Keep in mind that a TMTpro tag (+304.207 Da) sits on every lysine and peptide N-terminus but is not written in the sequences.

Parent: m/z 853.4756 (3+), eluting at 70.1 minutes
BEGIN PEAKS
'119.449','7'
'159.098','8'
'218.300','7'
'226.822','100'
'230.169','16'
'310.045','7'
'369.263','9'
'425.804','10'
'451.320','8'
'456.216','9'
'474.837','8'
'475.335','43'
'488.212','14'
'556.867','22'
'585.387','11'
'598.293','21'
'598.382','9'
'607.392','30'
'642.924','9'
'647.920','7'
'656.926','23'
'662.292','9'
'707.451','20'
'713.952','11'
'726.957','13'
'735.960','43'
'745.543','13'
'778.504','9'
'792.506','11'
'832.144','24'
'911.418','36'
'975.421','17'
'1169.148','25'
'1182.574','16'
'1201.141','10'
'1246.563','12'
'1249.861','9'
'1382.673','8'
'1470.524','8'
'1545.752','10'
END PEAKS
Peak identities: 662.292 (y5), 975.421 (y8 +PTD), 488.212 (y8 2+), 1246.563 (y11 +TGL), 369.263 (b1 2+ +K), 425.804 (b2 2+ +L), 475.335 (b3 2+ +V), 556.867 (b4 2+ +Y), 607.392 (b5 2+ +T), 656.926 (b6 2+ +V), 707.451 (b7 2+ +T), 735.960 (b8 2+ +G), 792.506 (b9 2+ +L), 598.293 (y5-CH4SO), 911.418 (y8-CH4SO), 456.216 (y8-CH4SO 2+), 1182.574 (y11-CH4SO), 1545.752 (y14-CH4SO), 598.382 (b5-H2O 2+), 647.920 (b6-H2O 2+), 726.957 (b8-H2O 2+), 832.144 (precursor-CH4SO 3+)
Proposed sequence: KLVYTVTGLPTDNPEM[Oxidation]R (0.99)
Molecular formula: C101[13C]14H190N24[15N]4O34S | Monoisotopic mass: 2557.4071 Da | Mass error: -0.8 ppm | Share of listed intensity explained: 60% | Cleavages seen: 10 of 16 | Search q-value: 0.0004 | Source protein: EcxA zinc-binding domain-containing protein (Bd3137, Q6MIL8) | Protein positions: 669-685 | Organism: Bdellovibrio bacteriovorus

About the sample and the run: organism=Bdellovibrio bacteriovorus HD100. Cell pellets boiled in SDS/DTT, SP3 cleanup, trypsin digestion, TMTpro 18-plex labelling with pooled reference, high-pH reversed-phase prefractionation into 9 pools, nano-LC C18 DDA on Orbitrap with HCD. Recorded for this sample: strain: HD100 and K-12 MG1655; material: cell pellet; genotype: wild type; medium: Ca/HEPES buffer. The digestion used trypsin. Measurements were performed with Orbitrap Fusion Lumos as the instrument.